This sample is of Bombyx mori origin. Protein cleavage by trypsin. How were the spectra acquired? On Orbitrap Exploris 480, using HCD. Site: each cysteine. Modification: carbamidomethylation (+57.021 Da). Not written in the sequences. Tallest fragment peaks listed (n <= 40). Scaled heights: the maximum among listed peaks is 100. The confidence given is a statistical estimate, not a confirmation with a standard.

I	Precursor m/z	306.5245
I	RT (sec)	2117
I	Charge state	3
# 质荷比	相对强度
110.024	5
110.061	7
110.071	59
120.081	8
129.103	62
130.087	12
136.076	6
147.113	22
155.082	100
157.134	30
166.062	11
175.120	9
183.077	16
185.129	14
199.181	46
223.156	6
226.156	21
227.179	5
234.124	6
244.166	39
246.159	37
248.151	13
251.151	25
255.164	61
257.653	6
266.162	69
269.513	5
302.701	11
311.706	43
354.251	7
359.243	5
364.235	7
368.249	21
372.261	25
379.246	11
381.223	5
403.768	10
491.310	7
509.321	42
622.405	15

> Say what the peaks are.
ion	m/z
y1 +K	147.113
y2 +P	244.166
y3 +K	372.261
y4 +H	509.321
y4(2+)	255.164
y5 +I	622.405
y5(2+)	311.706
y6(2+) +L	368.249
y7(2+) +A	403.768
y7(3+)	269.513
b2 +(-17.03)-QA	183.077
y1-H2O	129.103
y1-NH3	130.087
y2-H2O	226.156
y3-H2O	354.251
y4-H2O	491.310
a2	155.082
internal-AL-CO	157.134
internal-AL	185.129
internal-IH-CO	223.156
internal-IH	251.151
internal-HK	266.162
internal-LIH	364.235
internal-IHK	379.246
imm(H)	110.071

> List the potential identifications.
(-17.03)-QALIHKPK 0.99